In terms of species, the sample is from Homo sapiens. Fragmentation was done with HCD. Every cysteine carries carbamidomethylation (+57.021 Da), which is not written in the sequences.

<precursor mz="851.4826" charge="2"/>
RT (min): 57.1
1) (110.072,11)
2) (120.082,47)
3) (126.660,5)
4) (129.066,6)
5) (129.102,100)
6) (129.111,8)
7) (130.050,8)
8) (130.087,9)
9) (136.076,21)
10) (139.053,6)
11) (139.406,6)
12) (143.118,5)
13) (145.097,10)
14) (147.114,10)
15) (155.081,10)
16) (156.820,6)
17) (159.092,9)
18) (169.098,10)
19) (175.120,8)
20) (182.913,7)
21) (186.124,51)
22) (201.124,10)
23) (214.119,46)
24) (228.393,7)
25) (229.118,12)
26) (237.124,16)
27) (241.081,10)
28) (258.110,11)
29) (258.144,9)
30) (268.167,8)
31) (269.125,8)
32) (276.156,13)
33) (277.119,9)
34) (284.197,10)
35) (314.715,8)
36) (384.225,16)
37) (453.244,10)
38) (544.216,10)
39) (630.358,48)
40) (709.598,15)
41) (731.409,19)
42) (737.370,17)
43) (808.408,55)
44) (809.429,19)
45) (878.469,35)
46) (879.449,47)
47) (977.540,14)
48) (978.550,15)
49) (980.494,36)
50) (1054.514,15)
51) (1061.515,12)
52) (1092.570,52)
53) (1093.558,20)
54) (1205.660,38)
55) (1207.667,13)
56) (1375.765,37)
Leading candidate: NVIGLLDVFTPASSLR [99%]
Modified residues: none
Chemical formula: C77H128N20O23
Theoretical neutral mass: 1700.9461 Da
Explained intensity: 41%
Bonds covered: 10 of 15
Protein: Mitogen-activated protein kinase 13 (MAPK13, O15264)
Residues: 83-98
Organism: Homo sapiens
Annotated peaks: Imm-F at 120.082, y1 at 175.120, a2 at 186.124, b2 at 214.119, int. IGL at 284.197, b4 at 384.225, y6 at 630.358, y7 at 731.409, y8 at 878.469, y9 at 977.540, y9 iso1 at 978.550, y10 at 1092.570, y11 at 1205.660, y13 at 1375.765